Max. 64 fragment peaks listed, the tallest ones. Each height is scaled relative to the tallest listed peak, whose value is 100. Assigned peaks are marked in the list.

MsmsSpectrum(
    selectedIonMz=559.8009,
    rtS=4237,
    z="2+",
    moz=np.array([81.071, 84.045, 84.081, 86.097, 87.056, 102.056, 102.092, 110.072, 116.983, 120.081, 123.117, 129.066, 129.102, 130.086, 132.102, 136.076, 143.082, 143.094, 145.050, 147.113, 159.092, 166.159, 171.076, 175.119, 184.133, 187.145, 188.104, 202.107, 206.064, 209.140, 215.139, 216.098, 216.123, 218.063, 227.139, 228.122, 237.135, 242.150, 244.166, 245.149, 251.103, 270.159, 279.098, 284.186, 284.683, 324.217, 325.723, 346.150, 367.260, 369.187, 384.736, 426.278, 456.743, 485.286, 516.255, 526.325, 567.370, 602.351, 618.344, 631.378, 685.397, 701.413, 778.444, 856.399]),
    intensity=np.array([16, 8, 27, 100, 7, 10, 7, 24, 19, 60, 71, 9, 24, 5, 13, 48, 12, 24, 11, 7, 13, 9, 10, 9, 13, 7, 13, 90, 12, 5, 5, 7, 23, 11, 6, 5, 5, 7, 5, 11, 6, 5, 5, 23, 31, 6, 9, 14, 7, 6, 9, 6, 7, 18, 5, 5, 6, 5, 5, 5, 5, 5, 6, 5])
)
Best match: no confident match
Precursor neutral mass: 1117.587 Da

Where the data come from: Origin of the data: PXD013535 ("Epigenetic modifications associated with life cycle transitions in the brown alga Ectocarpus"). The sample originates from Ectocarpus siliculosus. Sample conditions: strain: Ec32; material: histones from isolated nuclei; extract: acid-extracted histones, SDS-PAGE gel band, protease digest. The digest was prepared with trypsin. Spectra from Q Exactive HF-X, fragmentation method HCD.